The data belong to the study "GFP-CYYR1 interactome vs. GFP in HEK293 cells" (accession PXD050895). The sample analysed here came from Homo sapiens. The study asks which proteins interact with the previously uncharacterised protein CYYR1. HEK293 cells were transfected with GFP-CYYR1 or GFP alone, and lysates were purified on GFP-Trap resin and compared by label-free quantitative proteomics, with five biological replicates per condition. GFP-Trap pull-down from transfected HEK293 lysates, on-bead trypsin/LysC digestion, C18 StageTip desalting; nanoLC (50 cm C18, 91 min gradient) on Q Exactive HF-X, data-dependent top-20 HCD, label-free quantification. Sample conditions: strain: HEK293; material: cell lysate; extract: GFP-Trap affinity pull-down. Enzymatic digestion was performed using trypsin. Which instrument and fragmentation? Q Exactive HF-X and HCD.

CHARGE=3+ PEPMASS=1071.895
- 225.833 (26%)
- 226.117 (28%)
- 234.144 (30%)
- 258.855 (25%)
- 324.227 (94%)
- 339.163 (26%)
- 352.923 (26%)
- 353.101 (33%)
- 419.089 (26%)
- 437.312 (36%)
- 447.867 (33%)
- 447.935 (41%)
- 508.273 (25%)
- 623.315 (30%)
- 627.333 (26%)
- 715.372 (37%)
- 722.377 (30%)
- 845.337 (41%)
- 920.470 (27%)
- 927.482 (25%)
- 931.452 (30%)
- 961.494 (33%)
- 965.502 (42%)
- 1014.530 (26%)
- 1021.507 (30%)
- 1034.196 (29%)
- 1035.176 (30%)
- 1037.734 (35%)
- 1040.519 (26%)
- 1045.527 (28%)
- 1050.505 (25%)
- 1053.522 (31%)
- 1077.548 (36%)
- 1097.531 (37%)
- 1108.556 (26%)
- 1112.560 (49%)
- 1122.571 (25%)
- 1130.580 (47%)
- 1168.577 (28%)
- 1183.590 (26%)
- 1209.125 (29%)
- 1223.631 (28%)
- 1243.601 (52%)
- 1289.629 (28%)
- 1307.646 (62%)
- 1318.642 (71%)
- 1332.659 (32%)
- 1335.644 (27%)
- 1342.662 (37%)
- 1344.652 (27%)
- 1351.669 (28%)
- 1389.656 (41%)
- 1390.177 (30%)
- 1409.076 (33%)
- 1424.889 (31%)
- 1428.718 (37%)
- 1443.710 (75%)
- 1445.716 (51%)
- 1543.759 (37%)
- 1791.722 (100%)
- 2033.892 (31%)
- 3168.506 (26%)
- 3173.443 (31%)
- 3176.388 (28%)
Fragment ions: y5 = 623.32 | y6 = 722.38 | y8 = 965.50 | y9 = 1112.56 | y10 = 1243.60 | y11 = 1342.66 | y12 = 1443.71 | y23(2+) = 1307.65 | y25(2+) = 1445.72 | y27(3+) = 1034.20 | b3 = 324.23 | b4 = 437.31 | b9 = 1014.53 | b17-H2O(2+) = 927.48 | b24-NH3(2+) = 1351.67
Interpretation: IPILYGEVEKLEESAVTVMFDKVQFSNK - 0.90
Mods: none | Chemical formula: C147H233N33O45S | Calculated mass: 3212.6679 Da | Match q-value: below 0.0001 | Source protein: Methionine adenosyltransferase 2 subunit beta (MAT2B, Q9NZL9) | Neutral mass: 3212.663 Da | Order not shown by the fragments: P2-I3, G6-E9, K10-V16, D21-K22, Q24-K28